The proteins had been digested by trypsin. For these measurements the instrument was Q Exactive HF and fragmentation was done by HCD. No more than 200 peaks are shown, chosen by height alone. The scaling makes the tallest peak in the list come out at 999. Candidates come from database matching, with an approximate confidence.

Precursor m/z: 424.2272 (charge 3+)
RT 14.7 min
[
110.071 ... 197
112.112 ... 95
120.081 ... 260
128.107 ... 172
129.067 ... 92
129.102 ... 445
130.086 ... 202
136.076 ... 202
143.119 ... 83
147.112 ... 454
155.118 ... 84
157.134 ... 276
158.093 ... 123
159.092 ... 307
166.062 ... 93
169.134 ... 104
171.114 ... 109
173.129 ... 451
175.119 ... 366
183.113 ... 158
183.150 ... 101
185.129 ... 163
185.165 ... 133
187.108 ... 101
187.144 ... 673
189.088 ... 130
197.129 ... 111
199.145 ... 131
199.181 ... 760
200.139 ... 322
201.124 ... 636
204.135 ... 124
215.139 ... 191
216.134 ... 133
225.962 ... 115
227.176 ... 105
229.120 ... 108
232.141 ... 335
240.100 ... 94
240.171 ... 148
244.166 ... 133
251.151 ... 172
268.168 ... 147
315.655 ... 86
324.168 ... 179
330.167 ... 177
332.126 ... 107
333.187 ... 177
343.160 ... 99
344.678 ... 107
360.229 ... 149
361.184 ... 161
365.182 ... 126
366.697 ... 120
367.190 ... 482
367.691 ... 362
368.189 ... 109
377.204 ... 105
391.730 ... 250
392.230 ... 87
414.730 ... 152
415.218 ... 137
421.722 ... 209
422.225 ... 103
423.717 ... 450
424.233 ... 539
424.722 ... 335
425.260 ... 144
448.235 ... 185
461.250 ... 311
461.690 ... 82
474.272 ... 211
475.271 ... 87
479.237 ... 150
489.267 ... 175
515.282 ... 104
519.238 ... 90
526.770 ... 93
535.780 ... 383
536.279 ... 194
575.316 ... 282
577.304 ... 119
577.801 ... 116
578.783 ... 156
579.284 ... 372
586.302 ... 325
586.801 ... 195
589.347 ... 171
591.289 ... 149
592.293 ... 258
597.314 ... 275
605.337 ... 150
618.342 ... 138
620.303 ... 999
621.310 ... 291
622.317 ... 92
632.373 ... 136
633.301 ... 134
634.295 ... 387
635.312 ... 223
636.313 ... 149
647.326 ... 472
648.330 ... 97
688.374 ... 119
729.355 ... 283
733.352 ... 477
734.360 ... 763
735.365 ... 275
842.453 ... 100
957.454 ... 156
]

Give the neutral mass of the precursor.
Subtract 1.00728 from the m/z and multiply the result by 3: 1269.660 Da.

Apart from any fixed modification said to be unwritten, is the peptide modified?
No, none to report.

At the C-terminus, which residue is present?
K, that is, lysine.

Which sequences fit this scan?
1. VTLDLHTSQEK (confidence 99%)

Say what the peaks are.
ion	m/z
Imm-H	110.071
y1-H2O	129.102
y1-NH3	130.086
y1	147.112
a2	173.129
b2-H2O	183.113
b2	201.124
internal TLD	330.167
y6++	365.182
y7++	421.722
y7++ M+1	422.225
y8++	479.237
y9-H2O++	526.770
y9++	535.780
y9++ M+1	536.279
y10-H2O++	577.304
y10-H2O++ M+1	577.801
y10++	586.302
y10++ M+1	586.801
y5	592.293
y6	729.355
y7	842.453
y8	957.454

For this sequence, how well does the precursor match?
The error is +2.6 ppm, given a calculated m/z of 424.2261.

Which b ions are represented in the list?
b2.

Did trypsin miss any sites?
Missed sites: 0.

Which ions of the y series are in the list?
y1, y5, y6, y7, y8, y9 and y10.